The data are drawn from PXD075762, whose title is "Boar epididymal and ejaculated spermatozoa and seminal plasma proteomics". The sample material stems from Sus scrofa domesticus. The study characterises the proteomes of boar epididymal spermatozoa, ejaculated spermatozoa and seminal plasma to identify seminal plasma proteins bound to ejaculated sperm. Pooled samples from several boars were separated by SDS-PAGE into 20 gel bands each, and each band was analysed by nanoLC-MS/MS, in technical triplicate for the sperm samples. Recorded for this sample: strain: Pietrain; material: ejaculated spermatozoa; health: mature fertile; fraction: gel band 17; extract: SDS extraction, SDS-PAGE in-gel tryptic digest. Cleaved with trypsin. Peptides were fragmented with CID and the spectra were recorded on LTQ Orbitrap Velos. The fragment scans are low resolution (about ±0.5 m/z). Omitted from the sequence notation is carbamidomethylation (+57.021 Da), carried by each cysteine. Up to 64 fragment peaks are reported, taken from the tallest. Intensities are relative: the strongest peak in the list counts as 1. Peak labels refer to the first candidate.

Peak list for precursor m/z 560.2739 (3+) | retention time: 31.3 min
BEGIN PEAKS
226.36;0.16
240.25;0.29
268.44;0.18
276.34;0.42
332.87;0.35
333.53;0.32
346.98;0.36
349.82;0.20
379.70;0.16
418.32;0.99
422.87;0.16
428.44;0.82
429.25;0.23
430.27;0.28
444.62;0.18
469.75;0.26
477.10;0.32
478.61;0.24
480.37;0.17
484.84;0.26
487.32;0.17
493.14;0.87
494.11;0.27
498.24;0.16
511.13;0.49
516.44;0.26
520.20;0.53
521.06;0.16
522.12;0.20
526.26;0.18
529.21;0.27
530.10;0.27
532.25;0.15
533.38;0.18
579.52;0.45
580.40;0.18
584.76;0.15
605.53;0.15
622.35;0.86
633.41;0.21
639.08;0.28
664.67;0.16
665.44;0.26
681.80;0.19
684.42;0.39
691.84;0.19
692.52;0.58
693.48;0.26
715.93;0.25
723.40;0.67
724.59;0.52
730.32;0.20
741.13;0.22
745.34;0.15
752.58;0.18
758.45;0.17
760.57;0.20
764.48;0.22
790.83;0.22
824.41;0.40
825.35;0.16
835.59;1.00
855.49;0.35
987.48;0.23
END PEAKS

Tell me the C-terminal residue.
R = arginine.

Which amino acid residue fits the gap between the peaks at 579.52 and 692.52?
Subtraction gives 113.00, which matches the residue mass of leucine or isoleucine (L/I) (113.08).

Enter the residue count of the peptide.
Residues: 13.

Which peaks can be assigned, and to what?
493.14 = y4+ | 622.35 = y5+ | 723.40 = y6+ | 824.41 = y7+ | 987.48 = y8+ | 480.37 = b3+ | 579.52 = b4+ | 692.52 = b5+ | 346.98 = b5++ | 855.49 = b6+ | 428.44 = b6++ | 494.11 = y4+ iso1 | 580.40 = b4+ iso1 | 825.35 = y7+ iso1

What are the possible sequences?
HRWVIYTTEM[+15.9949]NGR
Estimated confidence: very high

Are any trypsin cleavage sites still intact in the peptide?
Missed cleavage count: 1; located after R2.

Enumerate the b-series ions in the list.
b3, b4, b5 and b6.

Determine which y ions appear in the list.
y4, y5, y6, y7 and y8.